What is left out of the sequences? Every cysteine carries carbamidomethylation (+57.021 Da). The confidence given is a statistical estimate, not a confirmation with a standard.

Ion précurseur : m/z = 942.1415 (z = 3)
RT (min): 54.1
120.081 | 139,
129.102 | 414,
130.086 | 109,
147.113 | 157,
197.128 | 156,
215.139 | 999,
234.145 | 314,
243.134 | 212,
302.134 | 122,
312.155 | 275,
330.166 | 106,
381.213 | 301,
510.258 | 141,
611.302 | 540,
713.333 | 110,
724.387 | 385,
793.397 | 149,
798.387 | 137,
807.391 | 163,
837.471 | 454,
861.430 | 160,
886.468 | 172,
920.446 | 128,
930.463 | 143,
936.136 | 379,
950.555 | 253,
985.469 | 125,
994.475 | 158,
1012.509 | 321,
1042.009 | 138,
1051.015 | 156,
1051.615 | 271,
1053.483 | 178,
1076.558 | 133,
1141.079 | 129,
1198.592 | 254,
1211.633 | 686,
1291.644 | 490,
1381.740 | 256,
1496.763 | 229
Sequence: EISVDEKHDFKDGICTLLITEFSK
Probability: 99%
Alternative assignments: none close
Mods: only the fixed ones; Calculated mass: 2823.4001 Da; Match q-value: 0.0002; Protein: Myomesin-1 (MYOM1, P52179); Residues: 1397-1420; Taxon: Homo sapiens; Precursor neutral mass: 2823.403 Da; Residues the ladder does not order: E1-I2, H8-D9, F10-K11, G13-I14, C15-T16
Ions assigned:
120.081 | 139 (immonium F),
129.102 | 414 (y1-H2O),
130.086 | 109 (y1-NH3),
147.113 | 157 (y1),
197.128 | 156 (unknown),
215.139 | 999 (a2),
234.145 | 314 (y2),
243.134 | 212 (b2),
302.134 | 122 (int. SVD),
312.155 | 275 (b3-H2O),
330.166 | 106 (b3),
381.213 | 301 (y3),
510.258 | 141 (y4),
611.302 | 540 (y5),
713.333 | 110 (b12-H2O^2),
724.387 | 385 (y6),
793.397 | 149 (unknown),
798.387 | 137 (b14-H2O^2),
807.391 | 163 (b14^2),
837.471 | 454 (y7),
861.430 | 160 (y22^3),
886.468 | 172 (y15^2),
920.446 | 128 (b8-H2O),
930.463 | 143 (unknown),
936.136 | 379 (p-H2O^3),
950.555 | 253 (y8),
985.469 | 125 (b17-H2O^2),
994.475 | 158 (b17^2),
1012.509 | 321 (y17^2),
1042.009 | 138 (b18-H2O^2),
1051.015 | 156 (b18^2),
1051.615 | 271 (unknown),
1053.483 | 178 (b9),
1076.558 | 133 (y18^2),
1141.079 | 129 (y19^2),
1198.592 | 254 (y20^2),
1211.633 | 686 (y10),
1291.644 | 490 (y22^2),
1381.740 | 256 (y12),
1496.763 | 229 (y13)

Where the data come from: Organism(s): Homo sapiens. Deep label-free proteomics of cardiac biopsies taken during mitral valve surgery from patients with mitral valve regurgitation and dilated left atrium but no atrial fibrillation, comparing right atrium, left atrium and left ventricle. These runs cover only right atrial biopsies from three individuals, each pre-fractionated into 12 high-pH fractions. Experimental condition: material: right atrium biopsy; clinical group: mitral valve regurgitation; fraction: 1. The proteins underwent trypsin digestion. Spectra were acquired by HCD fragmentation; the instrument was Q Exactive.